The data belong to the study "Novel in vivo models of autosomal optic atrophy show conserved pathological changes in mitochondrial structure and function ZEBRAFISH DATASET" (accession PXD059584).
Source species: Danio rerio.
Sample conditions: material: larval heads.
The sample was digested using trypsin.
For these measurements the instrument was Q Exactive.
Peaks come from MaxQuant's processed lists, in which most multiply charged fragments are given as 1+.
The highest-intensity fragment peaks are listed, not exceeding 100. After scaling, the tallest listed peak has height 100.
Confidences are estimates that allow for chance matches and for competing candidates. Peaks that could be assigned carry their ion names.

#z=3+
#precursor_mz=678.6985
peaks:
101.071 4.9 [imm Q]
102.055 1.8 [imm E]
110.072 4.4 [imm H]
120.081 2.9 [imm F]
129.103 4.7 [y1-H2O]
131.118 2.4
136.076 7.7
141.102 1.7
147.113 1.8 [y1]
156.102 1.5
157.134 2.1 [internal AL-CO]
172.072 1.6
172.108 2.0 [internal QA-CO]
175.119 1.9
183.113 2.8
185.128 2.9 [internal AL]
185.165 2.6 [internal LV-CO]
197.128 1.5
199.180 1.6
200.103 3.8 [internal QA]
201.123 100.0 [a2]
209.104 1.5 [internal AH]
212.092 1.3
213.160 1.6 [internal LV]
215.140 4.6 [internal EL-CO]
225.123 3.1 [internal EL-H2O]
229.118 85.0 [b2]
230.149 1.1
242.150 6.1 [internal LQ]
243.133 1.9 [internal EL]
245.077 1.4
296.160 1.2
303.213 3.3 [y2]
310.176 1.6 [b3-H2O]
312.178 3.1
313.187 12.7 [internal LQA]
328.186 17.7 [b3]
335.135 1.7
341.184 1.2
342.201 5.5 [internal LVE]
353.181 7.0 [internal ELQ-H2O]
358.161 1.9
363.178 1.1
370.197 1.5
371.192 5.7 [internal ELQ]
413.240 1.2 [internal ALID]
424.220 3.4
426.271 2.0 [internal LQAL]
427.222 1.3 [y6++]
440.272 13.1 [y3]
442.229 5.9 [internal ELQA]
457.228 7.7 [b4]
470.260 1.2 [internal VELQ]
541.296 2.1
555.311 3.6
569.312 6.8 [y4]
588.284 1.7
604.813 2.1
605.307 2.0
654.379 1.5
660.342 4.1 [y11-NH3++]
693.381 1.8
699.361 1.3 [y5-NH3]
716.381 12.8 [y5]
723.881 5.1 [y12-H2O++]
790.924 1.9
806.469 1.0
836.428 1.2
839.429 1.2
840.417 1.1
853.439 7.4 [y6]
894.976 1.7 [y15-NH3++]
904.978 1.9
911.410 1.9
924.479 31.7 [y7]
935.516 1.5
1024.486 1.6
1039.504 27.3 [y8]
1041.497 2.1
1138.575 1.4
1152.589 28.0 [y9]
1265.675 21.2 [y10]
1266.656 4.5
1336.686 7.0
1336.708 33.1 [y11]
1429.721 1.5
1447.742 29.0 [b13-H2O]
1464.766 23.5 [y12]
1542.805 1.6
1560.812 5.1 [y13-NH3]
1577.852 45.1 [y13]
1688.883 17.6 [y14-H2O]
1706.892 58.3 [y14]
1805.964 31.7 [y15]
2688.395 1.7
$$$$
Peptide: DLVELQALIDAHFEHRK (prob. 0.99)
Modified residues: none; Formula: C91H144N26O27; Monoisotopic mass: 2033.0694 Da; Precursor error: +2.1 ppm; Explained intensity: 89%; Taxon: Danio rerio; Measured neutral mass: 2033.074 Da; Order not fixed by the main ion series: D1-L2